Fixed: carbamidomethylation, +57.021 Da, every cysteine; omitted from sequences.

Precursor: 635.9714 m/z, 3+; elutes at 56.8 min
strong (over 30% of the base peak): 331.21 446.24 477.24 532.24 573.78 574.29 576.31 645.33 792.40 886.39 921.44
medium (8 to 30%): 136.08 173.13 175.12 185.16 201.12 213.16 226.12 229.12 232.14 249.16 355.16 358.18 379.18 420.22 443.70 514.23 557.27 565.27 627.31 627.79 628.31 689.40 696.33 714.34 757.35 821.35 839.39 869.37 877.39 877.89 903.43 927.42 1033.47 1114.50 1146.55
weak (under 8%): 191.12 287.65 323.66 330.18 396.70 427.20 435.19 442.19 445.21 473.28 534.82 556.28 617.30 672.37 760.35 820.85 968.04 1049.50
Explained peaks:
* 136.08 = imm(Y)
* 175.12 = y1
* 201.12 = a2
* 226.12 = int PQ
* 229.12 = b2
* 232.14 = y2
* 287.65 = y5^2
* 331.21 = y3
* 355.16 = int PQE
* 358.18 = int PPY
* 396.70 = y7^2
* 435.19 = int PYSS
* 442.19 = int SPQE
* 445.21 = int PPYS
* 446.24 = y4
* 532.24 = int PPYSS
* 556.28 = y5-18
* 557.27 = y5-17
* 565.27 = y10-17^2
* 573.78 = y10^2
* 574.29 = y5
* 617.30 = y11^2
* 628.31 = y6-17
* 645.33 = y6
* 760.35 = b7
* 792.40 = y7
* 839.39 = y15^2
* 903.43 = y8-18
* 921.44 = y8
* 1049.50 = y9
* 1114.50 = b10
* 1146.55 = y10
First choice: LS(fo)PPYSSPQEFAQDVGR [40%]; (fo)-LSPPYSSPQEFAQDVGR [40%]; LSPPYS(fo)SPQEFAQDVGR [10%]
Protein match: Transcription intermediary factor 1-beta (TRIM28, Q13263) | Taxon: Homo sapiens

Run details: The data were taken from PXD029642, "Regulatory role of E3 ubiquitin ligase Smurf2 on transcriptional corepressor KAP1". The sample derives from Homo sapiens. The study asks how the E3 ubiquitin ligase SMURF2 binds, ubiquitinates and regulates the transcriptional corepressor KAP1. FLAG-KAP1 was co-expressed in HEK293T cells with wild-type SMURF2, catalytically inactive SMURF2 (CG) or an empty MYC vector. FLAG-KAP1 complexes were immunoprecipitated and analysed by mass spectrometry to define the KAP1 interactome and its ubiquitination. The protein sample was treated with trypsin for digestion. Tandem mass spectra were obtained on Q Exactive by means of HCD fragmentation.